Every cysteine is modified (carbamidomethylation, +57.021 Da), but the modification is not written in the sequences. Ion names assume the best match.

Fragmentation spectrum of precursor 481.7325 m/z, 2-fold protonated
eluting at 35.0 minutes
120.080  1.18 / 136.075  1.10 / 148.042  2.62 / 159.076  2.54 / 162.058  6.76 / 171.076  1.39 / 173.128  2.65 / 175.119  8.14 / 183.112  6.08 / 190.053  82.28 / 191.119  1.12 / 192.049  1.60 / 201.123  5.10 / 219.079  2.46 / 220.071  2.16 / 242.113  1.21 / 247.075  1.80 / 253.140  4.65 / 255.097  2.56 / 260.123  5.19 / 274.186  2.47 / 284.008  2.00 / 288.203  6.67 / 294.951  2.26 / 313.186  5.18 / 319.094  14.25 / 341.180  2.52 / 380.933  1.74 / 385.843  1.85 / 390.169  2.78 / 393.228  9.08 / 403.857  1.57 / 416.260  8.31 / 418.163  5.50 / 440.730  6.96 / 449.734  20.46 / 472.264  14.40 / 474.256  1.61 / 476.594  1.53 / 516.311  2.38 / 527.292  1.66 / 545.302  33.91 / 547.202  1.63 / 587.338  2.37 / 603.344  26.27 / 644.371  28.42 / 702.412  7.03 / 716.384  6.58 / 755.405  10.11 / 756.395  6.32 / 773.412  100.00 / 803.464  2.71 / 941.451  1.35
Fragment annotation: 175.119 (y1+ +R) | 288.203 (y2+ +L) | 416.260 (y3+ +Q) | 545.302 (y4+ +E) | 644.371 (y5+ +V) | 773.412 (y6+ +E) | 190.053 (b1+ +(+42.01)-M(+15.99)) | 319.094 (b2+ +E) | 418.163 (b3+ +V) | 547.202 (b4+ +E) | 527.292 (y4-H2O+) | 755.405 (y6-H2O+) | 255.097 (b2-CH4SO+) | 162.058 (a1+) | 390.169 (a3+) | 449.734 (p-CH4SO++)
Putative peptide: (+42.01)-M(+15.99)EVEQLR (confidence 0.99)
Mods: acetylation on the N-terminus and oxidation on M1 | Chemical formula: C39H67N11O15S | Calculated monoisotopic mass: 961.4539 Da | Precursor mass error: -3.6 ppm | Explained intensity: 69% | Cleavages seen: 6 of 6 | Organism: Homo sapiens

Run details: The biological material was derived from Homo sapiens. The digesting enzyme was trypsin. Fragmentation type: HCD.